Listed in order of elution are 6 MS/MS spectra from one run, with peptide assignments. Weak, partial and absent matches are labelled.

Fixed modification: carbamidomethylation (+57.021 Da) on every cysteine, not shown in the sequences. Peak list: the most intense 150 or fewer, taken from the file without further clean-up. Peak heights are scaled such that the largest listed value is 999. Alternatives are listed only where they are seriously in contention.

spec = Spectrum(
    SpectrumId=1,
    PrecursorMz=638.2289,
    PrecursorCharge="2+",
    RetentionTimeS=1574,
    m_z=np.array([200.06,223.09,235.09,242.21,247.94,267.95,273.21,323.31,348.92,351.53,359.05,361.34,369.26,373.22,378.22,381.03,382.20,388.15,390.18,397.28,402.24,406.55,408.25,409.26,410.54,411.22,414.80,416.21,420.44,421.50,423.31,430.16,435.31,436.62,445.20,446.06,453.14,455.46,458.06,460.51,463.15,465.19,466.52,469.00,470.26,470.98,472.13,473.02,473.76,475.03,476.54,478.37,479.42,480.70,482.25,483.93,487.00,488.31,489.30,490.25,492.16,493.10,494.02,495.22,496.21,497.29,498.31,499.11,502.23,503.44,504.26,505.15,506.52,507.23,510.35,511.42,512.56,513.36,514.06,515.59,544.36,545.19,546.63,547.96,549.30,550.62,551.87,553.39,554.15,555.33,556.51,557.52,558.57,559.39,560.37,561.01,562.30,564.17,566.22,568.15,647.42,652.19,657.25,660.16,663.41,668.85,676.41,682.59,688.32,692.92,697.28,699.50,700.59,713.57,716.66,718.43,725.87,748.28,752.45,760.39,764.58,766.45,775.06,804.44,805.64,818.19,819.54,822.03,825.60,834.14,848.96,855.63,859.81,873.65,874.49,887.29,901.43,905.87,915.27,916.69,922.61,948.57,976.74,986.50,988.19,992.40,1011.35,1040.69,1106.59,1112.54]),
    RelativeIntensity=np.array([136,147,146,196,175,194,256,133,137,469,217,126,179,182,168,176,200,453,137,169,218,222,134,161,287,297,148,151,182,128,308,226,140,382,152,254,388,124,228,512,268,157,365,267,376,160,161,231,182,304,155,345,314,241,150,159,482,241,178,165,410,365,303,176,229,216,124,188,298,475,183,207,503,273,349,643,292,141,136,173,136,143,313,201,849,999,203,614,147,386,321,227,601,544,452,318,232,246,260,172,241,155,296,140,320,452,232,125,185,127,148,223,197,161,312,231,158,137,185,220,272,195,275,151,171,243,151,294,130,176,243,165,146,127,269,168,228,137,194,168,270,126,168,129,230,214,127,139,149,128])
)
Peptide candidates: unidentified

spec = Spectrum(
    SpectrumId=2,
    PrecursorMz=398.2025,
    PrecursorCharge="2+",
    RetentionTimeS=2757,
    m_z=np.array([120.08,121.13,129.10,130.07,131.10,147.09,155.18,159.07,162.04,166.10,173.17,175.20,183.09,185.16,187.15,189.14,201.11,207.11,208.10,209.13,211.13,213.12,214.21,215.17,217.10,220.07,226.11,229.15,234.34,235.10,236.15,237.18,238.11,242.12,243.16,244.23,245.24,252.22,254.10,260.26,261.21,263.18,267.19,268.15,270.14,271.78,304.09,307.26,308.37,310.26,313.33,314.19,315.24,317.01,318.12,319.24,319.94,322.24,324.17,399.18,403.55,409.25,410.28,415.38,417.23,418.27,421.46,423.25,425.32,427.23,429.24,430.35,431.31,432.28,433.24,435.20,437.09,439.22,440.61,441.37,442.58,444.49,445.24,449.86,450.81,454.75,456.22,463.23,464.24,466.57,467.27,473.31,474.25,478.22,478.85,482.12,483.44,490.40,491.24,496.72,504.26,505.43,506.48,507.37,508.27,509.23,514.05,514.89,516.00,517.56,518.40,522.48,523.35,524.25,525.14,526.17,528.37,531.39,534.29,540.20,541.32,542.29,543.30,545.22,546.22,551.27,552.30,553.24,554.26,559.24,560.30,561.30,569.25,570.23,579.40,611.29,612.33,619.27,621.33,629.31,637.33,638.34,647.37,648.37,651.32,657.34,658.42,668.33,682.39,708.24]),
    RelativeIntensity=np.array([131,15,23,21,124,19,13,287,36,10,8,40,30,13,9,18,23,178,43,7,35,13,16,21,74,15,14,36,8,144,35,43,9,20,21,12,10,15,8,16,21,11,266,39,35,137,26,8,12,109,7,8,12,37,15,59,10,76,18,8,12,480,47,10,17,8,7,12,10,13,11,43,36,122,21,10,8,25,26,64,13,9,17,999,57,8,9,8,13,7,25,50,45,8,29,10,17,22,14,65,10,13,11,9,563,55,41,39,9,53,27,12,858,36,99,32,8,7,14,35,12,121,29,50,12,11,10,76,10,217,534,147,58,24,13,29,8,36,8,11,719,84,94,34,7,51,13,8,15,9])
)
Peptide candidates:
1. SAEVSFR [likely]
Ion assignments: [(120.08, "F immonium"), (131.10, "a2"), (159.07, "b2"), (175.20, "y1"), (270.14, "b3-H2O"), (310.26, "y5-H2O^2"), (322.24, "y2"), (409.25, "y3"), (410.28, "y3 13C"), (508.27, "y4"), (509.23, "y4 13C"), (619.27, "y5-H2O"), (637.33, "y5"), (638.34, "y5 13C")]

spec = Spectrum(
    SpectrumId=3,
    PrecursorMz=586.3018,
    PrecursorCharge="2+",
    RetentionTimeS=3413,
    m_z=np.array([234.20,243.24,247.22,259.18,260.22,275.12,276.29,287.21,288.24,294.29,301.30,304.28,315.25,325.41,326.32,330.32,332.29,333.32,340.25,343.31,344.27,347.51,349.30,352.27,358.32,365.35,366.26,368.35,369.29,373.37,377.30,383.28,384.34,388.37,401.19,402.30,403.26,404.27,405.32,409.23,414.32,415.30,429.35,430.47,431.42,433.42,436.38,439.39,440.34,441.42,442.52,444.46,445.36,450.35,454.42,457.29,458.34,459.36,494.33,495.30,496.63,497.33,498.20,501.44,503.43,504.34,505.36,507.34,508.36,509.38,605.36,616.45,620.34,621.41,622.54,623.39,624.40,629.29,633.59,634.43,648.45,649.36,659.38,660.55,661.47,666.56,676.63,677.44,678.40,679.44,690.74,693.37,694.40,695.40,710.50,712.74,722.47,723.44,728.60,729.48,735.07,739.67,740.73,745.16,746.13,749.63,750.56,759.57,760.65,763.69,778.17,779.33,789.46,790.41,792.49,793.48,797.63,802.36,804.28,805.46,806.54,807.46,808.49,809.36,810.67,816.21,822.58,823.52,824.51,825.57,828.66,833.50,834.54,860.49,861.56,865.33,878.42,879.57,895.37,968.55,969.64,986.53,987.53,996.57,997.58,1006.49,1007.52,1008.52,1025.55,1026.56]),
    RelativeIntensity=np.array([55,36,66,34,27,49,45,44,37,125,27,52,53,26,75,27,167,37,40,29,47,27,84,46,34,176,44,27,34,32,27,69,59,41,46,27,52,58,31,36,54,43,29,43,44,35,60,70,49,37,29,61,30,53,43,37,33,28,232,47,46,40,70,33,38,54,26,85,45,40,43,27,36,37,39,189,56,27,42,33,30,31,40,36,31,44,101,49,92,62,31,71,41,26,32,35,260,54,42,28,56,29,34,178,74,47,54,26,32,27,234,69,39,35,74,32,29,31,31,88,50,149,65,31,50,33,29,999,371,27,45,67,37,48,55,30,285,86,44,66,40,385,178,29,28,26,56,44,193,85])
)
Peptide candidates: not identified

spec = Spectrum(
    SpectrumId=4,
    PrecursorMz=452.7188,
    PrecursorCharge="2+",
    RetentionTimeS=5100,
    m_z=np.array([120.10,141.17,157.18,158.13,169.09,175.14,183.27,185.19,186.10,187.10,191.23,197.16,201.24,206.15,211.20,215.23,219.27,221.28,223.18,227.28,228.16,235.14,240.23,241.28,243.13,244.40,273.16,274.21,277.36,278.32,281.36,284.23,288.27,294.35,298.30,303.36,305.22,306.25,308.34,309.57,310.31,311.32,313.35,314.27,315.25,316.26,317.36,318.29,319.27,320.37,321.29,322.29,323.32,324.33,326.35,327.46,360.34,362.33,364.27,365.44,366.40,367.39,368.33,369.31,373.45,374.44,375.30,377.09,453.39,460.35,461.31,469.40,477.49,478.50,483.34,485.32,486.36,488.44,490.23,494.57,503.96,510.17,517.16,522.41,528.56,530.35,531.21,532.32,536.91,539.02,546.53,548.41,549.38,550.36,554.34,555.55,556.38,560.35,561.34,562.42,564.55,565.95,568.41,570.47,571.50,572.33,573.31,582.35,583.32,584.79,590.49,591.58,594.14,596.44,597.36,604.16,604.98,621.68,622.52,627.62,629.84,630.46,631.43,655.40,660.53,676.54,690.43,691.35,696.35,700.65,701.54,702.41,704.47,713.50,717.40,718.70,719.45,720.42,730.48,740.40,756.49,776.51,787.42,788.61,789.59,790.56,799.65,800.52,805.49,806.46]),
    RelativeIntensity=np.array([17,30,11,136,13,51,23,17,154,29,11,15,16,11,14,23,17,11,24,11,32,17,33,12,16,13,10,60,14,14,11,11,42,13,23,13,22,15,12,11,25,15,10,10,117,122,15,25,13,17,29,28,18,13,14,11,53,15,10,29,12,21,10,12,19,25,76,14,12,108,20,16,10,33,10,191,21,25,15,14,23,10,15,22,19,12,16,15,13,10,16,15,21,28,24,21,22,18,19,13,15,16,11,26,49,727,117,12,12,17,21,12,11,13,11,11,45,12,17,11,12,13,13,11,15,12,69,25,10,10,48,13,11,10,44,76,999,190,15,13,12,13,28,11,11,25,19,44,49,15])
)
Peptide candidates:
1. NAFSFYR [very likely]
Modifications: none | Matched intensity: 52% | Bond coverage: 4 of 6
Ion assignments: [(158.13, "a2 or y1-NH3"), (175.14, "y1"), (186.10, "b2"), (305.22, "a3"), (315.25, "b3-H2O"), (316.26, "b3-NH3"), (321.29, "y2-NH3"), (485.32, "y3"), (486.36, "y3 13C"), (549.38, "b5-H2O"), (550.36, "b5-NH3"), (554.34, "y4-H2O"), (572.33, "y4"), (573.31, "y4 13C"), (719.45, "y5"), (720.42, "y5 13C")]

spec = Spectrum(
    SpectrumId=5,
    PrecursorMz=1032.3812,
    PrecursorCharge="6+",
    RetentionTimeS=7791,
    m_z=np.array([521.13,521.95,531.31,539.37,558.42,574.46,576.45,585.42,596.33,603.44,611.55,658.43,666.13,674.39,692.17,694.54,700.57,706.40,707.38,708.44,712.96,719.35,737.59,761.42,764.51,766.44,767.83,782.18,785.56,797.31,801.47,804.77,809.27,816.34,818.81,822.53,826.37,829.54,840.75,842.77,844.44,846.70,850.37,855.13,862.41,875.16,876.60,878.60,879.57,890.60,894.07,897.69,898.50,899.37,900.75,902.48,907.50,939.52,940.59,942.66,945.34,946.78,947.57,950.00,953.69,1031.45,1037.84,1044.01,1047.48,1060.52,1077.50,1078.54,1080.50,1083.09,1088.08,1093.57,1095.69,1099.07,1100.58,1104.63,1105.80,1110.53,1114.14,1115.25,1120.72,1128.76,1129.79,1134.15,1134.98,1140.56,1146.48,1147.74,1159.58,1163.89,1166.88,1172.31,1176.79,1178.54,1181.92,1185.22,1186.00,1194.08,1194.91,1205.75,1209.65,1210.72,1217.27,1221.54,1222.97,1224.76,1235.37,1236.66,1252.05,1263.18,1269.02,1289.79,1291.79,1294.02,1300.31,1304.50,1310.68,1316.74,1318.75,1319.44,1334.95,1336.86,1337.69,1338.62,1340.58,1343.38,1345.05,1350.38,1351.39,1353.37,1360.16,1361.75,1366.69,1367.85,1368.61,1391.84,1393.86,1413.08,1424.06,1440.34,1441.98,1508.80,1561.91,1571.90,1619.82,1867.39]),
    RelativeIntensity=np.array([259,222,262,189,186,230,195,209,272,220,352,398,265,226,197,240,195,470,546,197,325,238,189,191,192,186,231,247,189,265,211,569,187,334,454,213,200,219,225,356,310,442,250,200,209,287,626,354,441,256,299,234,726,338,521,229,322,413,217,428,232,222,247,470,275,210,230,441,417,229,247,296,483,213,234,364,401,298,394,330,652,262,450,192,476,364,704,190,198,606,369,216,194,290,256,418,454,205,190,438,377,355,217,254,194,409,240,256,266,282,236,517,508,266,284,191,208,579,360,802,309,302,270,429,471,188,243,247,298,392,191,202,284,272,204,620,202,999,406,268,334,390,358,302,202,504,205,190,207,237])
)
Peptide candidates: no peptide assigned

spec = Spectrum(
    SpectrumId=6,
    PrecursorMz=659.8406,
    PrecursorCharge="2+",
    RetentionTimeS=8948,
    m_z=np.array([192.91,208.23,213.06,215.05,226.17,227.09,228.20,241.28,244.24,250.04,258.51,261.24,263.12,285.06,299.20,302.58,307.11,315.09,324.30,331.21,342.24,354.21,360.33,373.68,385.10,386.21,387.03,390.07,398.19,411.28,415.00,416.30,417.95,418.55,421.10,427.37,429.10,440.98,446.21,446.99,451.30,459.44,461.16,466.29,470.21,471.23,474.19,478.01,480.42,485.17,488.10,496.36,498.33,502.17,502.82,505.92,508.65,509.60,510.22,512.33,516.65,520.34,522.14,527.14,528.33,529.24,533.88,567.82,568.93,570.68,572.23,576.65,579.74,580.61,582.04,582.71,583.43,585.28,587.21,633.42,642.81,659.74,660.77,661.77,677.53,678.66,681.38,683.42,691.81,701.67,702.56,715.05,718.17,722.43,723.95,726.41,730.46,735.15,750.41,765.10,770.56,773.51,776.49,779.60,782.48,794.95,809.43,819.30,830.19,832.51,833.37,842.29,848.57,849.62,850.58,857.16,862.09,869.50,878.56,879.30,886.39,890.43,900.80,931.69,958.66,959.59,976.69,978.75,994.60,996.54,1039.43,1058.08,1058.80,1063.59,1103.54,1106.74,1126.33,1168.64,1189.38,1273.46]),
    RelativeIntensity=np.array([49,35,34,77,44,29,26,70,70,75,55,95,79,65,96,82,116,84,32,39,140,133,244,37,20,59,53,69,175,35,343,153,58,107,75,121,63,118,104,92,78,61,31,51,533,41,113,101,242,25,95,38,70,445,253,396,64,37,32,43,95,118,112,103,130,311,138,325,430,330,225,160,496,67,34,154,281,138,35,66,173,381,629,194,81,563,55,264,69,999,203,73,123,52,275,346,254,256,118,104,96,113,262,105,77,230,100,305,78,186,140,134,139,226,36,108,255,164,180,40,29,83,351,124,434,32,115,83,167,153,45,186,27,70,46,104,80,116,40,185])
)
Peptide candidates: not identified

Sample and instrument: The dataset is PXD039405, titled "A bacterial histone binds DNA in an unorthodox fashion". Sample details: organism: Bdellovibrio bacteriovorus; material: cells; extract: sucrose gradient top fraction (soluble cytosolic proteins); method: LTQ Orbitrap Velos, CID, 120 min stepped gradient. Peptides were produced with trypsin as the protease. Which fragmentation method? CID. Fragment masses are of low resolution, good to about 0.5 m/z.